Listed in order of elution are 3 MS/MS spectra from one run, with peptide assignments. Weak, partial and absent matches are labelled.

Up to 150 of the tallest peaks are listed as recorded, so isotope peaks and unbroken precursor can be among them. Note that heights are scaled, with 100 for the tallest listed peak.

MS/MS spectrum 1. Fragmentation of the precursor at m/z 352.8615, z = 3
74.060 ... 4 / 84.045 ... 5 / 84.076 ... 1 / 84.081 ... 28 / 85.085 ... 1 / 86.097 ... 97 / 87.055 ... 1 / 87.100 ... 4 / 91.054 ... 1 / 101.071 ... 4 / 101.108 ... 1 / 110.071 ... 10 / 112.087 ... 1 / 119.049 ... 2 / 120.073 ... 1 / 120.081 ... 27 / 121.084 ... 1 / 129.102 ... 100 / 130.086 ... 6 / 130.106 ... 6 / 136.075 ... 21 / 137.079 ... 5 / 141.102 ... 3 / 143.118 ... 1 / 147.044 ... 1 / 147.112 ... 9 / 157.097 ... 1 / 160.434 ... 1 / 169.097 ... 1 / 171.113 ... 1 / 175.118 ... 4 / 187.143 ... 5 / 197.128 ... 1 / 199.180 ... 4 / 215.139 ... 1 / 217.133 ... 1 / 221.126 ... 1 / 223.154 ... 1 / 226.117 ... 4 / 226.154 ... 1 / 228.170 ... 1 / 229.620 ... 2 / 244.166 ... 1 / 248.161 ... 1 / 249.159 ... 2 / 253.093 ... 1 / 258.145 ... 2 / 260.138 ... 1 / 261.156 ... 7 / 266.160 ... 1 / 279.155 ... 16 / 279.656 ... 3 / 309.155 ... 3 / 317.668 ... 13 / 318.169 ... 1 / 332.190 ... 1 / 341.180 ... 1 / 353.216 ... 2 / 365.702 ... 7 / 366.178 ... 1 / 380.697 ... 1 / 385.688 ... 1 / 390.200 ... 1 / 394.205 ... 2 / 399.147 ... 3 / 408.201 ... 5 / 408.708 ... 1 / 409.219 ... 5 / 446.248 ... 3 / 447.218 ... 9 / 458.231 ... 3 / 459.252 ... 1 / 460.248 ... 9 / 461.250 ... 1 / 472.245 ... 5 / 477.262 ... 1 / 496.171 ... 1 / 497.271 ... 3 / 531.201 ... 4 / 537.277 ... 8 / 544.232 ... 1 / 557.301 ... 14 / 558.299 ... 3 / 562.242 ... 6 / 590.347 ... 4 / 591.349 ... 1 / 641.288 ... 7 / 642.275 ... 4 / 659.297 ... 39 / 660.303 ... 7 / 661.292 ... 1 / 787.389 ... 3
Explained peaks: 147.112 y1, 74.060 y1++, 261.156 y2, 390.200 y3, 447.218 y4, 562.242 y5, 659.297 y6, 787.389 y7, 394.205 y7++, 472.245 y9++, 171.113 b2, 129.102 y1-H2O, 130.086 y1-NH3, 544.232 y5-H2O, 641.288 y6-H2O, 642.275 y6-NH3, 385.688 y7-NH3++, 143.118 a2, 341.180 int(KPN[Deamidated]), 84.045 immonium E-H2O, 84.081 immonium K-NH3, 86.097 immonium L/I, 87.055 immonium N, 101.108 immonium K, 85.085 immonium K-NH3 13C, 87.100 immonium L/I 13C, 130.106 y1-H2O 13C, 660.303 y6 13C
ID: IGVKPN[Deamidated]GENK
Certainty: near certain, 98%
Mods: deamidation on N6
Cleavages seen: 9 of 9
Species: Saccharomyces cerevisiae

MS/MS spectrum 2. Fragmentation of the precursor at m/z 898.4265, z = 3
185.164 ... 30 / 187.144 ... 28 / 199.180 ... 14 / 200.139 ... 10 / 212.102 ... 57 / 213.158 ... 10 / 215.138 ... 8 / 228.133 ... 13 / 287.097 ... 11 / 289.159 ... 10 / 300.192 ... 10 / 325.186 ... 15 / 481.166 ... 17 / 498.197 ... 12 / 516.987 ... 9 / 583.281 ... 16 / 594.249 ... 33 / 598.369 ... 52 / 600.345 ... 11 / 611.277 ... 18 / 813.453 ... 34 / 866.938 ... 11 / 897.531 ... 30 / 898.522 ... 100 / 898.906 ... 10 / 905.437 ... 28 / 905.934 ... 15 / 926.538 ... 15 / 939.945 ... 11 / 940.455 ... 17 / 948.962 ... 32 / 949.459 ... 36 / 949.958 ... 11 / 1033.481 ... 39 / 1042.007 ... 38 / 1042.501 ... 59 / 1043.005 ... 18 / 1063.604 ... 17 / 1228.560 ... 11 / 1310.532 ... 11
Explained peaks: 289.159 y2, 598.369 y5, 813.453 y7, 926.538 y8, 1063.604 y9, 905.437 y17++, 948.962 y18++, 1042.007 y19++, 287.097 b3, 498.197 b5, 611.277 b6, 939.945 y18-H2O++, 940.455 y18-NH3++, 1033.481 y19-NH3++, 481.166 b5-NH3, 594.249 b6-NH3, 583.281 a6, 185.164 int(IV-CO), 200.139 int(NI-CO), 212.102 int(NP), 213.158 int(IV), 228.133 int(NI), 325.186 int(PNI), 905.934 y17++ 13C, 949.459 y18++ 13C, 949.958 y18++ 13C2, 1042.501 y19++ 13C, 1043.005 y19++ 13C2
ID: N[Deamidated]GNPNIWSSAGNSNTDHLNTPIVNR
Certainty: likely, 75%
Close rivals: NGN[Deamidated]PNIWSSAGNSNTDHLNTPIVNR - long shot, 10%
Positional isomers that this scan does not fully resolve.
Species: Saccharomyces cerevisiae

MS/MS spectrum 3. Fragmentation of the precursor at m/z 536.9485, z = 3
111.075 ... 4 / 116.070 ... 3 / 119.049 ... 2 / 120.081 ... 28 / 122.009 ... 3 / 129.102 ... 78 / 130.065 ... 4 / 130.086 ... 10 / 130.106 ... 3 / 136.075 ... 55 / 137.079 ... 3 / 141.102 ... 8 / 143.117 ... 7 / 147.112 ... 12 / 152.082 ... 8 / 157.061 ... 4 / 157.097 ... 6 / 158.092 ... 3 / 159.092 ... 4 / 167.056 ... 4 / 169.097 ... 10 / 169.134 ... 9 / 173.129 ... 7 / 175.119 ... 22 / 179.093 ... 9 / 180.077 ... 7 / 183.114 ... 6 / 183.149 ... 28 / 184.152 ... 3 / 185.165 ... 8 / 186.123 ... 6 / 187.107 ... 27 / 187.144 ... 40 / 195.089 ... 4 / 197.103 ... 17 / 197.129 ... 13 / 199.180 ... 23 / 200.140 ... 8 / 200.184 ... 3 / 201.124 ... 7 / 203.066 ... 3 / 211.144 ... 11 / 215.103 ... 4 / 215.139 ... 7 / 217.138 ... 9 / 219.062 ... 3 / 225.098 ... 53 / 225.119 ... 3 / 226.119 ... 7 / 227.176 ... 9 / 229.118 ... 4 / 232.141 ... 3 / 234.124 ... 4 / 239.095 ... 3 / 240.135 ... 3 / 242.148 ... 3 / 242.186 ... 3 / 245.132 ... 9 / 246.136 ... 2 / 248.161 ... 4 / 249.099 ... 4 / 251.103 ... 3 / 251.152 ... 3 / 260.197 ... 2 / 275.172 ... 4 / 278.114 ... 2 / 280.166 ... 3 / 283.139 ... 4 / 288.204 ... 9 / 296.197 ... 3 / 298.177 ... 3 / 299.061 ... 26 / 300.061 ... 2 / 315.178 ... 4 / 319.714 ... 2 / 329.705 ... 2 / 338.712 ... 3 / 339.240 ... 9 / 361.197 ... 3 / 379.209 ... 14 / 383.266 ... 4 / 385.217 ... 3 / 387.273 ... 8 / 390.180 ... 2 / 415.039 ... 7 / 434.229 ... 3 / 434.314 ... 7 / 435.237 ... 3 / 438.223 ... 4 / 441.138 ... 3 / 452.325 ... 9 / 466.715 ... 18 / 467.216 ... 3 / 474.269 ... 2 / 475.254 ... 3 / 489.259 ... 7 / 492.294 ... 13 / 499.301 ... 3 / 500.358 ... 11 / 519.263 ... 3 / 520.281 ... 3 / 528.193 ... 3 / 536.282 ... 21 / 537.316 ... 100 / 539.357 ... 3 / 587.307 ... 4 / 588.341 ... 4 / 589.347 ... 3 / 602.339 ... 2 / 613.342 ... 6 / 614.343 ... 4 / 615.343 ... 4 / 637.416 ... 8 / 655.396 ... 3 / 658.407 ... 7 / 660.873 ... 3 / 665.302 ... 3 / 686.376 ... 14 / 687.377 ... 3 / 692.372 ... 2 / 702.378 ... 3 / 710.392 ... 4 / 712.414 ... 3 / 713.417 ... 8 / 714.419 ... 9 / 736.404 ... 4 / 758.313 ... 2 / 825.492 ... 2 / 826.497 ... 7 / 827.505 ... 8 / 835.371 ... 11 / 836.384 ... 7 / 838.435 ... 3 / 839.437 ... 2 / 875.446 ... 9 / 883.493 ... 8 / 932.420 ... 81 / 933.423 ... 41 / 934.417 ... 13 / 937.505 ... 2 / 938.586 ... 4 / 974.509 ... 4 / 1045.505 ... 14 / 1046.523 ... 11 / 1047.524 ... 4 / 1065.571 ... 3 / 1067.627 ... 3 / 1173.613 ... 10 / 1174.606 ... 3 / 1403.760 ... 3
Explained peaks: 175.119 y1, 232.141 y2, 379.209 y3, 492.294 y4, 315.178 y5++, 686.376 y6, 835.371 y7, 932.420 y8, 466.715 y8++, 1045.505 y9, 1173.613 y10, 587.307 y10++, 692.372 y12++, 225.098 b2, 338.712 b6++, 158.092 y1-NH3, 361.197 y3-H2O, 658.407 b6-H2O, 329.705 b6-H2O++, 197.103 a2, 280.166 int(SPI-H2O), 298.177 int(SPI), 339.240 int(PIK), 441.138 int(PC[Methylthio]GH), 452.325 int(PIKL), 120.081 immonium F, 467.216 y8++ 13C, 687.377 y6 13C, 933.423 y8 13C
ID: HSPIKLPC[Methylthio]GHIFGR via the M+1 peak
Certainty: near certain, 99%
Mods: methylthio (MMTS) blocking on C8
Cleavages seen: 11 of 13
Species: Saccharomyces cerevisiae

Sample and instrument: Sample source (organism): Saccharomyces cerevisiae. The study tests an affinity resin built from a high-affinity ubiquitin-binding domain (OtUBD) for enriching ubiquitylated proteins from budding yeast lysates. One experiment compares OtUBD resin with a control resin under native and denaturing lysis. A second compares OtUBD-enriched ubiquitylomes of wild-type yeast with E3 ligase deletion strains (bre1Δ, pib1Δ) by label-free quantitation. Conditions of this sample: material: whole cell lysate, affinity pulldown eluate; medium: YPD; time: mid-exponential phase. Proteolysis was carried out with trypsin. The instrument in this experiment was Q Exactive.